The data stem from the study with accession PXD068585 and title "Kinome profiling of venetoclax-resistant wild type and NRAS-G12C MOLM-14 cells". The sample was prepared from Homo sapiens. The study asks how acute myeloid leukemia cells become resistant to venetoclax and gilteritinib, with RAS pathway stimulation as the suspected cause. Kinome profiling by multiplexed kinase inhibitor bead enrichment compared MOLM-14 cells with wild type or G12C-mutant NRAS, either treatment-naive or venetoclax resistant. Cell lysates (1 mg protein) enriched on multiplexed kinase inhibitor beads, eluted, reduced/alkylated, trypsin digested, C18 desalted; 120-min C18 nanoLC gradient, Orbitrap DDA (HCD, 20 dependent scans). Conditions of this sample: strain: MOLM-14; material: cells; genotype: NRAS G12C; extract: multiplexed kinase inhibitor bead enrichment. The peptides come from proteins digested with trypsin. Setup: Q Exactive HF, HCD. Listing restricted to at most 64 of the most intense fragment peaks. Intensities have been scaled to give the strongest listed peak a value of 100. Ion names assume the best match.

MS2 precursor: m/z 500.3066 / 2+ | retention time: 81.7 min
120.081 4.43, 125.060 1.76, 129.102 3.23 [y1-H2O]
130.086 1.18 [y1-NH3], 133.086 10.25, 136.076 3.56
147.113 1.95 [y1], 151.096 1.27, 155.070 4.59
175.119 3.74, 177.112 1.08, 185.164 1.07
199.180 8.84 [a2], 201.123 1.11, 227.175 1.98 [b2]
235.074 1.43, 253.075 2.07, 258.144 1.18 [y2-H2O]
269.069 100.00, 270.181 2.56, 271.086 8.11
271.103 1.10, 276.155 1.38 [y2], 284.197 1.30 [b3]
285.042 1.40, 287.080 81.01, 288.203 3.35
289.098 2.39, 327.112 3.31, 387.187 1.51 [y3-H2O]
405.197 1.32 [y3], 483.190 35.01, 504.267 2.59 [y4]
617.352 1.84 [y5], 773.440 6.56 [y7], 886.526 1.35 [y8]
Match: LLGVIVEEK - 0.90
Monoisotopic mass: 998.6012 Da
Precursor mass error: -2.5 ppm
Intensity explained: 12%
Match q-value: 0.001
Protein: Tyrosine-protein kinase CSK (CSK, P41240)
Position in protein: 251-259
Observed mass: 998.599 Da